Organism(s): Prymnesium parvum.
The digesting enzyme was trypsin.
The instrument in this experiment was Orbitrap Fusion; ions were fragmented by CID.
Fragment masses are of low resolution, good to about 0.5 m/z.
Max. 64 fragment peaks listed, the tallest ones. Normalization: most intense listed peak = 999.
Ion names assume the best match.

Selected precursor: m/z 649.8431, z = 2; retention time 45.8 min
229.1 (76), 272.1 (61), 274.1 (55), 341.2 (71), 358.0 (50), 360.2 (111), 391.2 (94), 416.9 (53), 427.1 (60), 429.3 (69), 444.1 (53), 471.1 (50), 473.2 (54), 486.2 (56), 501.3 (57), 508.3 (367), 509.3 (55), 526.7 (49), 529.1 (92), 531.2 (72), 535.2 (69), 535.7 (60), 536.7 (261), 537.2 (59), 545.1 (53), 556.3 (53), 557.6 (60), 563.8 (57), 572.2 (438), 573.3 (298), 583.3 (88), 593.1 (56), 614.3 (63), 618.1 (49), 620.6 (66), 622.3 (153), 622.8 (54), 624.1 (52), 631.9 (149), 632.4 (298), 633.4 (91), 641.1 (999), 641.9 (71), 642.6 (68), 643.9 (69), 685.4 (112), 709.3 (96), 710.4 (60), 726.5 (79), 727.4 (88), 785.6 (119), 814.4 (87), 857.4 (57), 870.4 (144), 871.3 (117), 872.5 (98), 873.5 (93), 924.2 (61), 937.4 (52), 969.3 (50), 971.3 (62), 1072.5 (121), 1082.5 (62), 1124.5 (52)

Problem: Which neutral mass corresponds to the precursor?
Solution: Subtract 1.00728 from the m/z and multiply the result by 2: 1297.672 Da.

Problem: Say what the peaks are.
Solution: {"274.1": "y2", "508.3": "y4", "622.3": "y5", "785.6": "y6", "872.5": "y7", "501.3": "y8 2+", "1072.5": "y9", "536.7": "y9 2+", "427.1": "b4", "1124.5": "b10", "870.4": "b8-H2O", "641.1": "parent-H2O 2+", "509.3": "y4 isotope"}

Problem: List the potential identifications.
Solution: LLAESYNPHVR (0.99)

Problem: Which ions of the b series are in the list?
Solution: b4 and b10.

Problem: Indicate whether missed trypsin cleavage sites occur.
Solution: Zero missed sites.